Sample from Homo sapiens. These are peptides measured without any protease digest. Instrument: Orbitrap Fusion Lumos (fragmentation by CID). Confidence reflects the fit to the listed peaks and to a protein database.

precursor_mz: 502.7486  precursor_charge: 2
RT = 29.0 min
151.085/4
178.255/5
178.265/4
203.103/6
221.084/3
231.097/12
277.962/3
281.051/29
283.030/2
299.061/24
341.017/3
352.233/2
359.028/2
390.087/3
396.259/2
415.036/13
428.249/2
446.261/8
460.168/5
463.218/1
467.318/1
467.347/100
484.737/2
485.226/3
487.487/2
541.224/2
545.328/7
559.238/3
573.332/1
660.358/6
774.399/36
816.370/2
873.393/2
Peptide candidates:
- TENDVKEGL (90%)
- TENDVELKG (10%)
More than one peptide fits the precursor and some of the fragments.
Modifications: none
Calculated mass: 1003.4822 Da
Share of listed intensity explained: 31%
Cleavages seen: 6 of 8
Source protein: ATPase WRNIP1 (WRNIP1, Q96S55)
Organism: Homo sapiens
Precursor neutral mass: 1003.483 Da
Fragment matches (top candidate):
m/z 203.10: a2
m/z 231.10: b2
m/z 428.25: y4-H2O
m/z 446.26: y4
m/z 460.17: b4
m/z 541.22: b5-H2O
m/z 545.33: y5
m/z 559.24: b5
m/z 660.36: y6
m/z 774.40: y7
m/z 816.37: b7
m/z 873.39: b8